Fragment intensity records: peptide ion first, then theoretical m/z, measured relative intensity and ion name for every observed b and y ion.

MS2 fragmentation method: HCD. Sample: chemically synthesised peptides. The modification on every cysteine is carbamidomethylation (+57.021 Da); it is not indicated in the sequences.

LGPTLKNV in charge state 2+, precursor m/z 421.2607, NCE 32
    mz=118.09 int=0.260 ann=y1
    mz=171.11 int=0.460 ann=b2
    mz=232.13 int=0.140 ann=y2
    mz=336.21 int=1.000 ann=y6^2
    mz=360.22 int=0.500 ann=y3
    mz=369.21 int=0.160 ann=b4
    mz=473.31 int=0.270 ann=y4
    mz=574.36 int=0.340 ann=y5
    mz=671.41 int=0.170 ann=y6
    mz=728.43 int=0.410 ann=y7

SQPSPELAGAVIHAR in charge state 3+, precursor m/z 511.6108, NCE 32
    mz=175.12 int=0.040 ann=y1
    mz=192.11 int=0.010 ann=y3^2
    mz=216.10 int=0.530 ann=b2
    mz=246.16 int=0.050 ann=y2
    mz=248.65 int=0.020 ann=y4^2
    mz=298.19 int=0.020 ann=y5^2
    mz=333.71 int=0.010 ann=y6^2
    mz=362.22 int=0.030 ann=y7^2
    mz=383.21 int=0.140 ann=y3
    mz=397.74 int=0.030 ann=y8^2
    mz=454.28 int=0.080 ann=y9^2
    mz=496.30 int=0.210 ann=y4
    mz=518.80 int=0.030 ann=y10^2
    mz=567.32 int=1.000 ann=y11^2
    mz=610.84 int=0.180 ann=y12^2
    mz=626.28 int=0.010 ann=b6
    mz=659.37 int=0.390 ann=y13^2
    mz=666.40 int=0.090 ann=y6
    mz=723.43 int=0.510 ann=y7
    mz=794.46 int=0.470 ann=y8
    mz=907.55 int=0.260 ann=y9
    mz=1036.59 int=0.070 ann=y10
    mz=1133.64 int=0.140 ann=y11
    mz=1220.67 int=0.030 ann=y12

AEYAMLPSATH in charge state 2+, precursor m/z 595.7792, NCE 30
    mz=156.08 int=0.150 ann=y1
    mz=201.09 int=0.310 ann=b2
    mz=257.12 int=0.140 ann=y2
    mz=328.16 int=0.040 ann=y3
    mz=364.15 int=0.270 ann=b3
    mz=415.19 int=0.050 ann=y4
    mz=435.19 int=0.160 ann=b4
    mz=512.25 int=1.000 ann=y5
    mz=566.23 int=0.060 ann=b5
    mz=625.33 int=0.310 ann=y6
    mz=756.37 int=0.320 ann=y7
    mz=827.41 int=0.240 ann=y8
    mz=990.47 int=0.150 ann=y9

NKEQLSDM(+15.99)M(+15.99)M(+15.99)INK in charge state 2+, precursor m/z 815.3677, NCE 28
    mz=147.11 int=0.190 ann=y1
    mz=243.15 int=0.720 ann=b2
    mz=261.16 int=0.630 ann=y2
    mz=372.19 int=0.430 ann=b3
    mz=374.24 int=0.230 ann=y3
    mz=500.25 int=0.270 ann=b4
    mz=613.33 int=0.620 ann=b5
    mz=758.35 int=0.380 ann=y12^2
    mz=930.37 int=0.220 ann=y7
    mz=1017.40 int=1.000 ann=y8
    mz=1130.49 int=0.520 ann=y9
    mz=1258.55 int=0.500 ann=y10
    mz=1387.59 int=0.550 ann=y11

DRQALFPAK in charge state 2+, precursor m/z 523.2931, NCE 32
    mz=147.11 int=0.291 ann=y1
    mz=218.15 int=0.089 ann=y2
    mz=272.14 int=0.038 ann=b2
    mz=292.66 int=0.025 ann=b5^2
    mz=315.20 int=0.570 ann=y3
    mz=366.20 int=0.038 ann=b6^2
    mz=414.72 int=0.038 ann=b7^2
    mz=462.27 int=0.089 ann=y4
    mz=465.78 int=0.203 ann=y8^2
    mz=471.23 int=0.063 ann=b4
    mz=584.32 int=0.342 ann=b5
    mz=646.39 int=0.013 ann=y6
    mz=731.38 int=1.000 ann=b6
    mz=774.45 int=0.013 ann=y7
    mz=899.47 int=0.215 ann=b8

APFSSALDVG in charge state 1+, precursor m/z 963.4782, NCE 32
    mz=169.10 int=0.400 ann=b2
    mz=316.17 int=0.430 ann=b3
    mz=403.20 int=0.410 ann=b4
    mz=490.23 int=0.610 ann=b5
    mz=561.27 int=0.620 ann=b6
    mz=674.35 int=0.230 ann=b7
    mz=789.38 int=1.000 ann=b8
    mz=888.45 int=0.140 ann=b9